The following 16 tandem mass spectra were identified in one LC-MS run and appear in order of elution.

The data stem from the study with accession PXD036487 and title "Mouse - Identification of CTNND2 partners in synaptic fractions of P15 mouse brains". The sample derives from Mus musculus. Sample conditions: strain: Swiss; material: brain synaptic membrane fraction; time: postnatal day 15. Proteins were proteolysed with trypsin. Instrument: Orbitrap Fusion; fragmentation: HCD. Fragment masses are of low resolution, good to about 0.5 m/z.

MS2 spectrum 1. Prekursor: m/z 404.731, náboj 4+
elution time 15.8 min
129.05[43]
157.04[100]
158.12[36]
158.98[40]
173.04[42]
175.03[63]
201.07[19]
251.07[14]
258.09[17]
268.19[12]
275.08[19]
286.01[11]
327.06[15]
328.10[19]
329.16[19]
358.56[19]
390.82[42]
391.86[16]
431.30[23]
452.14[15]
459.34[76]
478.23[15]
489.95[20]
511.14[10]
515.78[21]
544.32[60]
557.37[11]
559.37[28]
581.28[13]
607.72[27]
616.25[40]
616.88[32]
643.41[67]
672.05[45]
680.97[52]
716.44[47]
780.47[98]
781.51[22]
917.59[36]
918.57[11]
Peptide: IAAENSLHHVLQKR
Probability: 0.99
Runners-up: -
Peak identities: a2 or y1-H2O (157.04) | y1 (175.03) | b10^3 (358.56) | y6^2 (390.82) | y3 (431.30) | y7^2 (459.34) | b9-H2O^2 or y12^3 (478.23) | y8^2 (515.78) | y4 (544.32) | y9^2 (559.37) | y10^2 (616.25) | y5 (643.41) | y11^2 (680.97) | y12^2 (716.44) | y6 (780.47) | y6 M+1 (781.51) | y7 (917.59) | y7 M+1 (918.57)

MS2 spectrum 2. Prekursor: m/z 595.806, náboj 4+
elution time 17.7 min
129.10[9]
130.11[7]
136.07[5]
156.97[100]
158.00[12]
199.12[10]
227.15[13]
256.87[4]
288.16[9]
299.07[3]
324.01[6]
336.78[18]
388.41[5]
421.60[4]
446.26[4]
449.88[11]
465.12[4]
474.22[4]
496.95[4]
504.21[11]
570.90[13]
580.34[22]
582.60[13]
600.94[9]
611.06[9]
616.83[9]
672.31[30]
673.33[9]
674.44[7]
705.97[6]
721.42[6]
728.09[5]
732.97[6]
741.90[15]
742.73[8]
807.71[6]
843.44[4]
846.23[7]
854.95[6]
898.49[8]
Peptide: KTSNSVEKTPSPPEPEPAGTAQK
Probability: 0.90
Runners-up: -
Peak identities: y1-H2O (129.10) | y6^2 (288.16) | b3-H2O (299.07) | y7^2 (336.78) | y9^2 (449.88) | y5 (504.21) | b11^2 (580.34) | y12^2 (611.06) | y7 (672.31) | y7 M+1 (673.33) | b14-H2O^2 (732.97) | b14^2 (741.90) | b16^2 (854.95) | y9 (898.49)

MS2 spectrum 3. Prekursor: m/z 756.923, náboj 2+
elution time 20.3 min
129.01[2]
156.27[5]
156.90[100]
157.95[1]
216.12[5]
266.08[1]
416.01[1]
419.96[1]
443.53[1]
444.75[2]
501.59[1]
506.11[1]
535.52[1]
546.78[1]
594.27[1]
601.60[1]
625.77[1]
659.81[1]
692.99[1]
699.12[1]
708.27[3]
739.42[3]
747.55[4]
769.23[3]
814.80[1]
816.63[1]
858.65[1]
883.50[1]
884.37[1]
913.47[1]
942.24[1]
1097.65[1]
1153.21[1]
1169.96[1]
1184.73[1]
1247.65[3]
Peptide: SQLSTINPAGKPTAK
Probability: 0.90
Runners-up: -
Peak identities: b2 (216.12) | y8 (769.23)

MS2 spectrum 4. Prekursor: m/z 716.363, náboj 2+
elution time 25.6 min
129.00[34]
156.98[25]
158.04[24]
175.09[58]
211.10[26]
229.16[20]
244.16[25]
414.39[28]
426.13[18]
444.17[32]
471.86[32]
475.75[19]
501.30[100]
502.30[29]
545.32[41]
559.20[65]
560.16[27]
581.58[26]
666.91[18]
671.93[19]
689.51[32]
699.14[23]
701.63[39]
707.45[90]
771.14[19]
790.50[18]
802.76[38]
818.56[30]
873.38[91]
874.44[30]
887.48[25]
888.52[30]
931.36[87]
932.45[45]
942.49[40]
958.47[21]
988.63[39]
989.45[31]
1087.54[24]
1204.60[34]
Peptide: ARSEDSGLDGVVAR
Probability: 0.99
Runners-up: -
Peak identities: y1-H2O (156.98) | y1 (175.09) | b2-NH3 (211.10) | y2-NH3 (229.16) | b4-H2O (426.13) | b4 or y4 (444.17) | y5 (501.30) | y5 M+1 (502.30) | b5 (559.20) | b5 M+1 (560.16) | y13-H2O^2 (671.93) | parent-H2O^2 (707.45) | y9 (873.38) | y9 M+1 (874.44) | b9 (931.36) | b9 M+1 (932.45) | y10 (988.63) | y10 M+1 (989.45) | b11 (1087.54) | y12 (1204.60)

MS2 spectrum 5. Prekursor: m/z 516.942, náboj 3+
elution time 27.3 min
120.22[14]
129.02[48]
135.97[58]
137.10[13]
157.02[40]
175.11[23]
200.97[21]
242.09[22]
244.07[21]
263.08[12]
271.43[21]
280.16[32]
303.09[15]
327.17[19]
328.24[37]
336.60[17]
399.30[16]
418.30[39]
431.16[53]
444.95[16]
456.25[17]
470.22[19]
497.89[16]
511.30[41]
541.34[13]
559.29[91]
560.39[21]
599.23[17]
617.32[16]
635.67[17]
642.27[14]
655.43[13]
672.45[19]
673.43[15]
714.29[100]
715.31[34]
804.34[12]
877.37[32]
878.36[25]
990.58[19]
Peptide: RLEAEDYLKQQR
Probability: 0.99
Runners-up: -
Peak identities: a1 (129.02) | imm. Y (135.97) | y1-H2O (157.02) | y1 (175.11) | a2 (242.09) | y4^2 (280.16) | y2 (303.09) | y5^2 (336.60) | b3 (399.30) | y6^2 (418.30) | y3 (431.16) | b4 (470.22) | parent-H2O^3 (511.30) | y4-H2O (541.34) | y4 (559.29) | y4 M+1 (560.39) | b5 (599.23) | y5-NH3 (655.43) | y5 (672.45) | b6 (714.29) | b6 M+1 (715.31) | b7 (877.37) | b8 (990.58)

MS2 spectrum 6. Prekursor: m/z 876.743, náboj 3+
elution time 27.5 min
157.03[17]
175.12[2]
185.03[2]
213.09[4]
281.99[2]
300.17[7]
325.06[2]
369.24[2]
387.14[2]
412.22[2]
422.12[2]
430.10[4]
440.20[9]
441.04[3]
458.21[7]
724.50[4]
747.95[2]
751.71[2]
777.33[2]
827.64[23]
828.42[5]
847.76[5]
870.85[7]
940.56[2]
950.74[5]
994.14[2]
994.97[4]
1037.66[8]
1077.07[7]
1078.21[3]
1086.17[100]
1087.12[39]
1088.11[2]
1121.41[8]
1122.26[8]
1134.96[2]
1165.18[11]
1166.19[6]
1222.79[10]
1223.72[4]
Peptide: SPDSAPSSSSASSSLSSSPQPPPRGDR
Probability: 0.90
Runners-up: -
Peak identities: a2 or y1-H2O (157.03) | y1 (175.12) | b2 (185.03) | b3-H2O (281.99) | b3 (300.17) | b4-H2O (369.24) | b4 (387.14) | a5 (430.10) | b5-H2O (440.20) | b5-H2O M+1 (441.04) | b5 (458.21) | y22^3 (724.50) | y16^2 (827.64) | parent-H2O^3 (870.85) | y19^2 (950.74) | y20^2 (994.14) | y21^2 (1037.66) | y22-H2O^2 (1077.07) | y22^2 (1086.17) | y23^2 (1121.41) | y24^2 (1165.18) | y25^2 (1222.79)

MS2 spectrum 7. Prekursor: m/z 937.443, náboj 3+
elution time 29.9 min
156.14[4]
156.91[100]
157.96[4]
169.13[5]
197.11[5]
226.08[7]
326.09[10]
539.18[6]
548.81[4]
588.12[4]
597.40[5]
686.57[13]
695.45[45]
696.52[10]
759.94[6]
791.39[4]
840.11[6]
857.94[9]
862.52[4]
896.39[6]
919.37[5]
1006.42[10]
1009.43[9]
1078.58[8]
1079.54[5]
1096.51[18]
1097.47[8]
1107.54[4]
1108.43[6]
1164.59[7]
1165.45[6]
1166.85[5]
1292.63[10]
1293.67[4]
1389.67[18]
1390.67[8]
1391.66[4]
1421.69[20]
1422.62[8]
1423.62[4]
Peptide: TSNHVGNGEISPVEPQGTSGATQQDTAK
Probability: 0.99
Runners-up: -
Peak identities: b5 (539.18) | b11^2 (548.81) | b12^2 (597.40) | y14-H2O^2 (686.57) | y14^2 (695.45) | y7 (791.39) | y17^2 (857.94) | y8 (862.52) | b9 (896.39) | y9 (919.37) | y10 (1006.42) | b10 (1009.43) | b11-H2O (1078.58) | b11 (1096.51) | b11 M+1 (1097.47) | y11 (1107.54) | y12 (1164.59) | y12 M+1 (1165.45) | y13 or b13 (1292.63) | y14 (1389.67) | y14 M+1 (1390.67) | b14 (1421.69) | b14 M+1 (1422.62)

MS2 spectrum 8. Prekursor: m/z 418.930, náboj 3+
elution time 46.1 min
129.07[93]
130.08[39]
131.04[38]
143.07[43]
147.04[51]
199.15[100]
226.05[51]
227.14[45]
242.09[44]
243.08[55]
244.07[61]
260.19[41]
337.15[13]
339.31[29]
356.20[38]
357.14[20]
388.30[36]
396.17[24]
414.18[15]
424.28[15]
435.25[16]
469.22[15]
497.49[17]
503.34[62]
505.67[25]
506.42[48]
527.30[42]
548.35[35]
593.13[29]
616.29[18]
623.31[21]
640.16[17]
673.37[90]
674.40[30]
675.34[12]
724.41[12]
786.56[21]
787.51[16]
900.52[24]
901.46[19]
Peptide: LLQNIGIDKIK
Probability: 0.99
Runners-up: -
Peak identities: y1-H2O (129.07) | y1 (147.04) | a2 (199.15) | y2-H2O (242.09) | y2 (260.19) | y6^2 or b3-H2O (337.15) | y3 (388.30) | b4 (469.22) | y4 (503.34) | y5 (616.29) | y6 (673.37) | y6 M+1 (674.40) | y7 (786.56) | y8 (900.52)

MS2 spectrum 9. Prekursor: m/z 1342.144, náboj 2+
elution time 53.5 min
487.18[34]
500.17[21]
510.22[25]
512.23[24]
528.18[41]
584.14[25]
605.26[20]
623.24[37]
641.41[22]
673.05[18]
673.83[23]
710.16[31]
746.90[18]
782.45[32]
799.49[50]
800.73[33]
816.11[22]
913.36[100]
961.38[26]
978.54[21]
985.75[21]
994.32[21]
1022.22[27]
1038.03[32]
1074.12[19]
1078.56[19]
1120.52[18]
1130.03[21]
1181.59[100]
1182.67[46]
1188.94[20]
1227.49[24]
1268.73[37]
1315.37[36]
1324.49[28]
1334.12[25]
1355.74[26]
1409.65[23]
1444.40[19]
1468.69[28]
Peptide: [Gln->pyro-Glu]-QAEDTISNASSQLSSPPTSPQSSPRK
Probability: 0.90
Runners-up: -
Peak identities: y4 (487.18) | a5 (500.17) | b5-H2O (510.22) | b5 (528.18) | b6-H2O (623.24) | b6 (641.41) | b7-H2O (710.16) | y7-NH3 (782.45) | y7 (799.49) | b9 (913.36) | y19^2 (978.54) | y20^2 (1022.22) | y21^2 (1078.56) | y11 (1181.59) | y11 M+1 (1182.67) | y12 (1268.73) | y13 (1355.74) | y14 (1468.69)

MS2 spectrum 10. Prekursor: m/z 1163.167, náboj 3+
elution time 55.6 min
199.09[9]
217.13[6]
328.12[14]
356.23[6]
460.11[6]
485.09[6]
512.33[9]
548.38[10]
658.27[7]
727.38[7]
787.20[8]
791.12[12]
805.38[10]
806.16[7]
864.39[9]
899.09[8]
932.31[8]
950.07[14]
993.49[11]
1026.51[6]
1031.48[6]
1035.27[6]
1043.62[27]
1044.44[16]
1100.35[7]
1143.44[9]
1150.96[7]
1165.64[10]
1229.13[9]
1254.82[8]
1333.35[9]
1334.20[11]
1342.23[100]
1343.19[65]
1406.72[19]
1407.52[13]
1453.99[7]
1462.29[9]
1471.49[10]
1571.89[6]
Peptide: ESESDQEPEEEIGMTSEKNDETESTETSVLK
Probability: 0.90
Runners-up: -
Peak identities: b2-H2O (199.09) | b2 (217.13) | b3-H2O (328.12) | b7-H2O (787.20) | y14^2 (791.12) | b7 (805.38) | y8 (864.39) | y16^2 (899.09) | y9 (993.49) | b9 (1031.48) | y19^2 (1043.62) | y20^2 (1100.35) | b10-NH3 (1143.44) | y22^2 (1229.13) | y24-H2O^2 (1333.35) | y24^2 (1342.23) | b25^2 or y25^2 (1406.72) | b26-H2O^2 or y26-NH3^2 (1462.29) | y28^2 (1571.89)

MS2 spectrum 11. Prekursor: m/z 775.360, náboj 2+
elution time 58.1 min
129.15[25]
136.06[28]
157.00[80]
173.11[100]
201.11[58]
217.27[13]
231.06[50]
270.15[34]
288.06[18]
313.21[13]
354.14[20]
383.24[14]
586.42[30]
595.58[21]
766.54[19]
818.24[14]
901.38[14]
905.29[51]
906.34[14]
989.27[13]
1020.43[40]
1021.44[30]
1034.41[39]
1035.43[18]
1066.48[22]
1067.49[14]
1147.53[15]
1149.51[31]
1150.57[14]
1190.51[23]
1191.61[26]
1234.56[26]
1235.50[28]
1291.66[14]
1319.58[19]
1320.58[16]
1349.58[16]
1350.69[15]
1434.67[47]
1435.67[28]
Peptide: SLSLESTDRGSWDP
Probability: 0.99
Runners-up: -
Peak identities: a2 (173.11) | b2 (201.11) | y2 (231.06) | b3-H2O (270.15) | b3 (288.06) | b4-H2O (383.24) | parent-H2O^2 (766.54) | y9 (1020.43) | y9 M+1 (1021.44) | y10 (1149.51) | y10 M+1 (1150.57) | a12 (1291.66) | b12 (1319.58) | b12 M+1 (1320.58) | y12 (1349.58) | y12 M+1 (1350.69) | b13 (1434.67) | b13 M+1 (1435.67)

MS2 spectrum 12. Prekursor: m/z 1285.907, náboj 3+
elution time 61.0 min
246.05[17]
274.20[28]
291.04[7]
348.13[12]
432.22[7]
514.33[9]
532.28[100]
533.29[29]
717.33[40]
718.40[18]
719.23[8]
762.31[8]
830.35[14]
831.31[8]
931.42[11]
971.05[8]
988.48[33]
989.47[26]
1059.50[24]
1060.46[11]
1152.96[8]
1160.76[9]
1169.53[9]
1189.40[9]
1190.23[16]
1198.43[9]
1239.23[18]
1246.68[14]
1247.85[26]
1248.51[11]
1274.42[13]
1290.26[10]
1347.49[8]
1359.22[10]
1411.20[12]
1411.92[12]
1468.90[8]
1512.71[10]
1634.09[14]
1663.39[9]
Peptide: SWTGTGDQSDGAAKPGFENQTSDEGSWAGTIGQPSGGSK
Probability: 0.90
Runners-up: -
Peak identities: a2 (246.05) | b2 or y3-NH3 (274.20) | y3 (291.04) | y4 (348.13) | b4 (432.22) | y6-H2O (514.33) | y6 (532.28) | y8 (717.33) | y8 M+1 (718.40) | y9 (830.35) | y9 M+1 (831.31) | y10 (931.42) | y11 (988.48) | y11 M+1 (989.47) | y12 (1059.50) | y12 M+1 (1060.46) | b23^2 (1169.53) | y24-H2O^2 (1190.23) | y25^2 (1247.85) | y27^2 (1347.49) | y29^2 (1411.20) | y30^2 (1468.90) | y33^2 (1634.09)

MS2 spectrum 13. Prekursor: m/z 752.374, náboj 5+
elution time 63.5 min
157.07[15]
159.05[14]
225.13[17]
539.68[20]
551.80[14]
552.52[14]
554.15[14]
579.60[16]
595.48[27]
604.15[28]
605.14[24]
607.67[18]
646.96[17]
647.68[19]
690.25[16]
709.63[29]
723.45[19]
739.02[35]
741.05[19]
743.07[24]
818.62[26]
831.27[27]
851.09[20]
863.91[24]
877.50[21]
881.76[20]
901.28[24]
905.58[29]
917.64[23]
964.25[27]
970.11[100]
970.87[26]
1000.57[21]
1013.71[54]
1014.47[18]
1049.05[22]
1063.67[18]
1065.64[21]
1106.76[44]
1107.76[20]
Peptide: ERPKTPPSNLSPIEDASPTEELRQAAEMEELHR
Probability: 0.90
Runners-up: -
Peak identities: y1-H2O or y2^2 (157.07) | y4 (554.15) | b17^3 or y10^2 (607.67) | b13^2 or b6 (709.63) | y16^2 (970.11) | b19-H2O^2 (1000.57) | y17^2 (1013.71) | y18^2 (1049.05) | y19^2 (1106.76)

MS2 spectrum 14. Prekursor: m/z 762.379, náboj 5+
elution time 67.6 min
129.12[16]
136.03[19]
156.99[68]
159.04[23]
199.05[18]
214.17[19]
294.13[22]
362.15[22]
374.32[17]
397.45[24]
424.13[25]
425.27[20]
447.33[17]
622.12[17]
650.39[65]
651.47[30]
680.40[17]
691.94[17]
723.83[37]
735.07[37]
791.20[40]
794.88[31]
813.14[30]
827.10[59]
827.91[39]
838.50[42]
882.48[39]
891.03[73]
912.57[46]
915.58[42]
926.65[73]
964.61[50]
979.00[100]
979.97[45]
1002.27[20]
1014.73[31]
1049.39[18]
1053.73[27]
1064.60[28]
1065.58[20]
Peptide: GRPLPEPYEASRDLAQAPDMQGGHAVLIASEEQFK
Probability: 0.90
Runners-up: -
Peak identities: y1-H2O (129.12) | imm. Y (136.03) | b2 (214.17) | y2 (294.13) | b7^2 (374.32) | b4 (424.13) | b6 (650.39) | b6 M+1 (651.47) | y5 (680.40) | b13^2 (735.07) | b15^2 (827.10) | y7 (838.50) | b16^2 (891.03) | b26^3 (915.58) | b17^2 (926.65) | y18^2 (979.00) | y19^2 (1014.73) | y29^3 (1053.73) | y9 (1064.60) | y9 M+1 (1065.58)

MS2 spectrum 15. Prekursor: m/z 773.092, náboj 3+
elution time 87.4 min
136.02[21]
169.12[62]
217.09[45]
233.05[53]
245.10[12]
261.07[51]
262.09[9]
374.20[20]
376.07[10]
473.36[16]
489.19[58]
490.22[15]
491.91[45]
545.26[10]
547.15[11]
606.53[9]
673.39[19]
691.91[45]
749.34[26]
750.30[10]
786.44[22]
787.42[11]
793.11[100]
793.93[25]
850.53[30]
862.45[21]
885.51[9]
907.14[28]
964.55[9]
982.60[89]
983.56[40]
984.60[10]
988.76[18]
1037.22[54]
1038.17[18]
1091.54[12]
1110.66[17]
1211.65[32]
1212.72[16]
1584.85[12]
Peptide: LMPYLDPYITQPVIQIERK
Probability: 0.99
Runners-up: -
Peak identities: imm. Y (136.02) | a2 (217.09) | b2 (245.10) | y8^2 (491.91) | y4 (545.26) | y10^2 (606.53) | y5 (673.39) | y17^3 (691.91) | y6 (786.44) | y6 M+1 (787.42) | y13^2 (793.11) | y14^2 (850.53) | y7 (885.51) | y15^2 (907.14) | y8-H2O (964.55) | y8 (982.60) | y8 M+1 (983.56) | y16^2 (988.76) | y17^2 (1037.22) | y9 (1110.66) | y10 (1211.65) | y10 M+1 (1212.72) | y13 (1584.85)

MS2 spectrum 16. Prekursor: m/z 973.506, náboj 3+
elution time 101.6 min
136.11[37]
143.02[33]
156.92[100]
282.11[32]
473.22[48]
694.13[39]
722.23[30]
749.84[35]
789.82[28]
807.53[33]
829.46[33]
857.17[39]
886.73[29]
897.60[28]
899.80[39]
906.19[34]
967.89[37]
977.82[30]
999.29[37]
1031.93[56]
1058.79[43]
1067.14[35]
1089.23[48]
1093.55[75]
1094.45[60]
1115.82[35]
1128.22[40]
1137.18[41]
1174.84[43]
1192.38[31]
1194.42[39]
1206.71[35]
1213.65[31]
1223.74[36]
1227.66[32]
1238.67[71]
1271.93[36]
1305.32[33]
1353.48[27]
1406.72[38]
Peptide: GLEESITRLEKEIDVLEFGESAPAASK
Probability: 0.90
Runners-up: -
Peak identities: a2 (143.02) | b3-H2O (282.11) | y5 (473.22) | b13^2 (749.84) | b14^2 (807.53) | b15^2 (857.17) | y17-H2O^2 or b8 (886.73) | b17^2 (977.82) | y11 (1093.55) | y11 M+1 (1094.45) | y12 (1206.71) | b22^2 (1223.74) | b11-H2O (1238.67) | b23^2 (1271.93)